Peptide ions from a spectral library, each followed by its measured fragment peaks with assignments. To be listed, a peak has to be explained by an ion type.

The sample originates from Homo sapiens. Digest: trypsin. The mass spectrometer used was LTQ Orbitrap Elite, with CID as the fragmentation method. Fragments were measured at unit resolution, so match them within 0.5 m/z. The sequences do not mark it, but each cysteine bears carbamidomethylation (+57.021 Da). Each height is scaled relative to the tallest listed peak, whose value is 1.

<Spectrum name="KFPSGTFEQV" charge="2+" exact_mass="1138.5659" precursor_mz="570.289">
<MZ>246.18 276.22 373.21 460.30 511.79 517.48 522.33 600.34 618.43 680.44 765.52 766.45 767.40 864.44 865.57 876.40 894.53 895.53 993.59 1022.44</MZ>
<relInt>0.080 0.172 0.070 0.075 1.000 0.124 0.118 0.068 0.277 0.106 0.320 0.058 0.103 0.583 0.116 0.076 0.592 0.083 0.055 0.160</relInt>
<ion>"y2+" "b2+" "b3+" "b4+" "b9++" "b5+" "y4+" "b6-H2O+" "b6+" "y6+" "b7+" "b7+ iso1" "y7+" "y8+" "y8+ iso1" "b8-H2O+" "b8+" "b8+ iso1" "y9-H2O+" "b9+"</ion>
</Spectrum>
Conf.: 99%

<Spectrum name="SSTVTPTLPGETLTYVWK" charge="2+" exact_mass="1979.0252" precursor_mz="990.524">
<MZ>458.26 476.26 595.46 753.06 769.43 770.47 787.40 803.65 852.86 903.57 910.64 1039.79 1052.58 1193.57 1194.70 1487.80 1504.89 1505.96 1605.96 1648.01 1704.93</MZ>
<relInt>0.023 0.028 0.025 0.173 0.165 0.042 0.081 0.158 0.227 0.029 0.052 0.027 0.023 1.000 0.268 0.045 0.348 0.086 0.132 0.024 0.021</relInt>
<ion>"b5-H2O+" "b5+" "y4+" "y13++" "b8-H2O+" "b8-H2O+ iso1" "b8+" "y14++" "y15++" "y16++" "y7+" "y8+" "b11-H2O+" "y10+" "y10+ iso1" "y13-NH3+" "y13+" "y13+ iso1" "y14+" "b16+" "y15+"</ion>
</Spectrum>
Conf.: 99%